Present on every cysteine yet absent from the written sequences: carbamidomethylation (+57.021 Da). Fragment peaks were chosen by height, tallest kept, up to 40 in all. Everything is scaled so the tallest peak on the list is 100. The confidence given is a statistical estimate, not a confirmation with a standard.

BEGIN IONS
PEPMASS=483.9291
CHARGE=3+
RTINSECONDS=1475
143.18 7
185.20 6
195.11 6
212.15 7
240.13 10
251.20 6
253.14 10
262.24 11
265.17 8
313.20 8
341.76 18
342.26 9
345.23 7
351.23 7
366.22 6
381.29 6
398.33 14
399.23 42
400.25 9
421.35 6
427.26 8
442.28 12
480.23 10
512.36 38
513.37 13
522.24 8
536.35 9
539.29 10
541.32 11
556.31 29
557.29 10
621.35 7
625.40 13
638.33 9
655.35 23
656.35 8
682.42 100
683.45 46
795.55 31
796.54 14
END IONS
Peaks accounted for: 262.24 y2, 399.23 y3, 512.36 y4, 625.40 y5, 313.20 y5 2+, 682.42 y6, 341.76 y6 2+, 795.55 y7, 398.33 y7 2+, 212.15 b2, 427.26 b4, 556.31 b5, 655.35 b6, 381.29 y3-H2O, 195.11 b2-NH3, 539.29 b5-NH3, 638.33 b6-NH3, 400.25 y3 isotope, 513.37 y4 isotope, 557.29 b5 isotope, 656.35 b6 isotope, 683.45 y6 isotope, 796.54 y7 isotope
Likeliest peptide: NPSQEVIGIIHDK 99%
Mods: none; Calculated monoisotopic mass: 1448.7623 Da; Precursor error: +2.2 ppm; Backbone bonds with an ion: 9 of 12; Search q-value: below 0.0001; Observed mass: 1448.765 Da; Order taken from the database: N1-P2, S3-Q4, D12-K13

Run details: The biological material was derived from Nitrosopumilus maritimus SCM1. Sample details: strain: SCM1; material: whole cells; medium: trace metal clean medium with 1 mM ammonia. Proteolysis was carried out with trypsin. The mass spectrometer was Orbitrap Fusion. Expect fragment mass errors of up to 0.5 m/z.